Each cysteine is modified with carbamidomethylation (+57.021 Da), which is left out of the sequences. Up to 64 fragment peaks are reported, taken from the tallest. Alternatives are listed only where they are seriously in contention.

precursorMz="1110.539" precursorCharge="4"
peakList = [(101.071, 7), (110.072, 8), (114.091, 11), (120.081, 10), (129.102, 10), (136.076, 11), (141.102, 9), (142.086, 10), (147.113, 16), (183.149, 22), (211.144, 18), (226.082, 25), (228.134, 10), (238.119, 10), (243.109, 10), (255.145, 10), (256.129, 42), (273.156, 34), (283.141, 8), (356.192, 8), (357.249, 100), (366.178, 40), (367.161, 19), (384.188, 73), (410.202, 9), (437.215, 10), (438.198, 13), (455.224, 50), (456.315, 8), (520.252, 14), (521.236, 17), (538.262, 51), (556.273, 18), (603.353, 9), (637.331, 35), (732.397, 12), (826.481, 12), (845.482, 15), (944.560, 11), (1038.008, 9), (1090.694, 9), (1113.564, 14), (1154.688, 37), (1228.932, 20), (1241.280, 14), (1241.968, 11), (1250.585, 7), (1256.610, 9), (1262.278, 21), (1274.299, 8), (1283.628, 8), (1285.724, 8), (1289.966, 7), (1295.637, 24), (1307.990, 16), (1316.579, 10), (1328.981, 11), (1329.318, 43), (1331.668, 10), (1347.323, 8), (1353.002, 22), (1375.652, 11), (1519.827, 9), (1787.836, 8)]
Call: [+27.9949]-LNQATVTSNRPGLFYGQCSEICGSNHSFMPIVLEM[+15.9949]VPLK (prob. 0.40)
Neutral mass: 4438.127 Da
Peak annotations:
ion	m/z
y(3)	357.249
b(3)	384.188
b(5)-H2O	538.262
b(4)	455.224
y(35)(3+) isotope	1329.318
b(2)	256.129
b(3)-H2O	366.178
y(10)	1154.688
b(6)-H2O	637.331
internal-PI-CO	183.149
y(33)(3+)	1262.278
b(3)-NH3	367.161
internal-PI	211.144
b(5)	556.273
y(1)	147.113
y(7)	845.482
b(10)	1113.564
b(4)-NH3	438.198
y(6)	732.397
imm(Y)	136.076
a(1)	114.091
y(35)(3+)	1328.981
internal-NQ	243.109
y(1)-H2O	129.102
b(2)-H2O	238.119
b(4)-H2O	437.215
b(1)	142.086
imm(F)	120.081
a(2)	228.134
y(5)	603.353
y(13)	1519.827
y(18)(2+)	1038.008
imm(H)	110.072
a(3)	356.192
y(4)	456.315
y(11)	1285.724
imm(Q)	101.071

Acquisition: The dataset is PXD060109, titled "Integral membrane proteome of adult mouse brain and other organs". Origin (species): Mus musculus. Sample details: genotype: wild type; material: heart; extract: integral membrane fraction (carbonate-extracted); time: adult. Enzyme used for proteolysis: trypsin.